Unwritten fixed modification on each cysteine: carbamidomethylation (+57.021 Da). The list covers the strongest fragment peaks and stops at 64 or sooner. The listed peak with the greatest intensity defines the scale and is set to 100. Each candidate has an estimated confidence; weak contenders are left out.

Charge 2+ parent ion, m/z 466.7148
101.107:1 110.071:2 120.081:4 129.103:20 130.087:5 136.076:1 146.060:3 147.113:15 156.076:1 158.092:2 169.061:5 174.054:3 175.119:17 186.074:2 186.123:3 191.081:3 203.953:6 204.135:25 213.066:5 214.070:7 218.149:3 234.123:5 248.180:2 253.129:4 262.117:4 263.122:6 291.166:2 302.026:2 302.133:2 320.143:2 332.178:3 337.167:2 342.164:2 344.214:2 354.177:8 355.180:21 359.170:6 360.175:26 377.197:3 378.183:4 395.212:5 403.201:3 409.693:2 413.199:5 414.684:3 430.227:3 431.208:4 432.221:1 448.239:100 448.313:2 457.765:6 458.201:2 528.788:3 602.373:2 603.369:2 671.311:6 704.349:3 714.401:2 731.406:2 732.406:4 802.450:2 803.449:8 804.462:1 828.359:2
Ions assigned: 147.113 [y1]; 204.135 [y2]; 291.166 [y3]; 671.311 [y6]; 409.693 [y7^2+]; 262.117 [b2]; 129.103 [y1-18]; 130.087 [y1-17]; 186.123 [y2-18]; 263.122 [y5-17^2+]; 234.123 [a2]; 458.201 [precursor-17^2+]; 101.107 [imm K]; 110.071 [imm H]; 120.081 [imm F]
Hits: {"NFENHSGK": "98%"}
PTMs: none; Elemental formula: C39H57N13O14; Monoisotopic mass: 931.4148 Da; Precursor error: +0.3 ppm; Cleavages seen: 5 of 7; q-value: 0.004; Protein match: Vinculin (VCL, P18206); Position in protein: 632-639; Specificity: one end was not made by the enzyme

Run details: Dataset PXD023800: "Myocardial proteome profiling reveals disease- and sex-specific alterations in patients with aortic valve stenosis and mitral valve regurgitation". Organism(s): Homo sapiens. The sample: run type: pooled QC; method: Q Exactive HF-X, label-free data-dependent acquisition, unfractionated. The sample was digested using trypsin. Precursors were fragmented using HCD.